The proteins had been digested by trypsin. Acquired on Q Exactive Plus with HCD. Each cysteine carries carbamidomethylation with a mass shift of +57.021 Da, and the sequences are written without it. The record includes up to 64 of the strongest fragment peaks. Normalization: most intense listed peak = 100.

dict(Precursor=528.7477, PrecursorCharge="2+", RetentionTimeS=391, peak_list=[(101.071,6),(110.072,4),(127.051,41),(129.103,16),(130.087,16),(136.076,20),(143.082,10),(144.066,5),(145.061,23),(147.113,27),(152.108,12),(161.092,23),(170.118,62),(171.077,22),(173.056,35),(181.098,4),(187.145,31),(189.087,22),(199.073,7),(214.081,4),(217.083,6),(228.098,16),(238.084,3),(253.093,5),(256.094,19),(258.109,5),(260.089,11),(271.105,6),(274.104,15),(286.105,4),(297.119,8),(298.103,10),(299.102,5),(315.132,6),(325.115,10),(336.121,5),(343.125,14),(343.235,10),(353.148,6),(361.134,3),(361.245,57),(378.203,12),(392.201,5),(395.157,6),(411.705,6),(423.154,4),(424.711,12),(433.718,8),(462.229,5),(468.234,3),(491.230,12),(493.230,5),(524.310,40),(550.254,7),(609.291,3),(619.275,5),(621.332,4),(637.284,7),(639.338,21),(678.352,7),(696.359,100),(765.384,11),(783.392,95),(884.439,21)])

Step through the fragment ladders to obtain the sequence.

Precursor (2+) at m/z 528.7477: neutral mass 1055.481 Da.

y ladder as read from the C-terminus, with water plus a proton (19.018) as the base:
y1 147.113: +128.095 = K
y ion 361.245: +214.132 = a gap that could be L/I + T
y ion 524.310: +163.065 = Y
y ion 639.338: +115.028 = D
y ion 696.359: +57.021 = G
y ion 783.392: +87.033 = S
y ion 884.439: +101.047 = T
Last y ion to whole peptide (MH+): 172.05 = a gap that could be D + G

Reading from the N-terminal end, the b series starts at a proton (1.007):
b2 173.056: +172.049 = a gap that could be D + G
b3 274.104: +101.048 = T
b4 361.134: +87.030 = S

So far the sequence reads <gap 172.049>TSGDY<gap 214.132>K, with masses in place of the unread parts.

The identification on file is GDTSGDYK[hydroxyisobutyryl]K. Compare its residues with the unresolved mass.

172.049 = GD (calculated 172.048)
214.132 = K[hydroxyisobutyryl] (calculated 214.132)
The whole peptide comes to 1055.477 Da, against 1055.481 measured.

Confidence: fairly high
Ions assigned:
* 129.103 = y1-H2O
* 130.087 = y1-NH3
* 136.076 = Y immonium
* 145.061 = a2
* 147.113 = y1
* 161.092 = int(TS-CO)
* 171.077 = int(TS-H2O)
* 173.056 = b2
* 189.087 = int(TS)
* 199.073 = int(DT-H2O)
* 217.083 = int(DT)
* 256.094 = b3-H2O
* 260.089 = int(SGD)
* 274.104 = b3
* 336.121 = int(GDY)
* 343.125 = b4-H2O
* 343.235 = y2-H2O
* 361.134 = b4
* 361.245 = y2
* 378.203 = int(YK[hydroxyisobutyryl])
* 392.201 = y6++
* 423.154 = int(SGDY)
* 433.718 = y7-H2O++
* 491.230 = y8-H2O++
* 493.230 = int(DYK[hydroxyisobutyryl])
* 524.310 = y3
* 550.254 = int(GDYK[hydroxyisobutyryl])
* 621.332 = y4-H2O
* 639.338 = y4
* 678.352 = y5-H2O
* 696.359 = y5
* 765.384 = y6-H2O
* 783.392 = y6
* 884.439 = y7